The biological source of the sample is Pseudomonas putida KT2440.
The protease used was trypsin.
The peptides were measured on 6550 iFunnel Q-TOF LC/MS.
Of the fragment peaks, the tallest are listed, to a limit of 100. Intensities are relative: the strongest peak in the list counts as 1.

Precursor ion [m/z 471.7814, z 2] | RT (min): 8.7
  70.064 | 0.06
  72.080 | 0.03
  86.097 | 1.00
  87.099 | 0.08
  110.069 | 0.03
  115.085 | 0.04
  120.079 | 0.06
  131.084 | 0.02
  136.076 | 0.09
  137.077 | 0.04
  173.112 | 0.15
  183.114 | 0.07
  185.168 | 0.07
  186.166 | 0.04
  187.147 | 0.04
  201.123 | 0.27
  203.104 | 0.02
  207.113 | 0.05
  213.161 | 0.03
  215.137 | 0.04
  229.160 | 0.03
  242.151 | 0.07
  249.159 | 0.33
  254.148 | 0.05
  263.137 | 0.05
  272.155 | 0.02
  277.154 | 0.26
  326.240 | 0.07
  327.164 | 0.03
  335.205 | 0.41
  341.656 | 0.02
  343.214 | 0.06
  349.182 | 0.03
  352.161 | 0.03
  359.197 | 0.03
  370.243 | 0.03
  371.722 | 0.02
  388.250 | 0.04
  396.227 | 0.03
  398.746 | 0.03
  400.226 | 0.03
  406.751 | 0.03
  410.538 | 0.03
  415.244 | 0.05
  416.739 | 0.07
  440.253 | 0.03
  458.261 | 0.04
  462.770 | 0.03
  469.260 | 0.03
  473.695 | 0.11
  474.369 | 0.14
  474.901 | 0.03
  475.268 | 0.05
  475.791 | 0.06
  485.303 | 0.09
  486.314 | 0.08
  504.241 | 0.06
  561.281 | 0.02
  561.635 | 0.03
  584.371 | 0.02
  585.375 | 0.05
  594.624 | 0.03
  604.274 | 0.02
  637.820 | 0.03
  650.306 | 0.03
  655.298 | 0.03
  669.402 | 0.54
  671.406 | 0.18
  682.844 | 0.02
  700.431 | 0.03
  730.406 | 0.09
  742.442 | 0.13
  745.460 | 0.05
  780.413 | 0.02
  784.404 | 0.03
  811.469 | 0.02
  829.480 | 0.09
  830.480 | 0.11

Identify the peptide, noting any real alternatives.
ISASVPQLK
ID confidence: confident

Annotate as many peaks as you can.
70.064 is imm P, 72.080 is imm V, 86.097 is imm L/I, 87.099 is imm L/I isotope, 183.114 is b2-18, 201.123 is b2, 254.148 is b3-18, 272.155 is b3, 359.197 is b4, 370.243 is y3-18, 371.722 is y7^2, 388.250 is y3, 415.244 is y8^2, 440.253 is b5-18, 458.261 is b5, 485.303 is y4, 584.371 is y5, 671.406 is y6, 742.442 is y7, 811.469 is y8-18, 829.480 is y8